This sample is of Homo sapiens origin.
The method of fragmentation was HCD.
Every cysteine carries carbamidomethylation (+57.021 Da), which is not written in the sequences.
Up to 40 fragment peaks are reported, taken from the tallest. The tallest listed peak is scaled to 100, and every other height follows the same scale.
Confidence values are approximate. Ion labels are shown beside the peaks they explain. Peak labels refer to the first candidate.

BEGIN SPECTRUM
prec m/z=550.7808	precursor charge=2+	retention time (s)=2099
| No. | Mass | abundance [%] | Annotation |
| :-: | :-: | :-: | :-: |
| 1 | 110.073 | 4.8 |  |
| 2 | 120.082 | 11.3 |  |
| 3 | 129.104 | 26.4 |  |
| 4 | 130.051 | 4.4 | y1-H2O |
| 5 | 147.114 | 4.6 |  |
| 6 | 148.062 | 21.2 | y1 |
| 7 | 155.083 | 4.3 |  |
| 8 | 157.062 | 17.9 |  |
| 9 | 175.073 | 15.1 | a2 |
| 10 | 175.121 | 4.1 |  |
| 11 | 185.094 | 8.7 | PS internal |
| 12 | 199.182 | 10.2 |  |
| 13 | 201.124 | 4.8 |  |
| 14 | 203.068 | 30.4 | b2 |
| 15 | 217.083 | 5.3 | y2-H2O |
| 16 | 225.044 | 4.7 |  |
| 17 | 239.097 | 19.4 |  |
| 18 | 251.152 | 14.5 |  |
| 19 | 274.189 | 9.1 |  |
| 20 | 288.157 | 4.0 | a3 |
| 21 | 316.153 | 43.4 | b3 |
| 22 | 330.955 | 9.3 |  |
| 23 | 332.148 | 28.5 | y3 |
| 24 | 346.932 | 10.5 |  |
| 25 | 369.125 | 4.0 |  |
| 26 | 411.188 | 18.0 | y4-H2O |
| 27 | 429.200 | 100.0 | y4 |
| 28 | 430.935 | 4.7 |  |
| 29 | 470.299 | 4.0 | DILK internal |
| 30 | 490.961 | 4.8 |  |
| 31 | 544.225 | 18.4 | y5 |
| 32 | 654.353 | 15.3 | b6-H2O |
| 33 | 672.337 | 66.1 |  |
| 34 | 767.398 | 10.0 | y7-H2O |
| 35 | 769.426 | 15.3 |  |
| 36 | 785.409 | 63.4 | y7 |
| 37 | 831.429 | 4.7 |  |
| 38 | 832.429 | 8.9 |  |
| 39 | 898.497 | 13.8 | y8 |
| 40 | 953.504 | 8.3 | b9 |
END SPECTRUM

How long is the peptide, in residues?
Number of residues: 10.

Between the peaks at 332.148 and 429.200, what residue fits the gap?
Gap 97.052: proline (P), residue mass 97.053.

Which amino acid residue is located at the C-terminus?
That is glutamate (E).

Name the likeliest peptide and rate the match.
SDILKDPPSE
Probability: 99%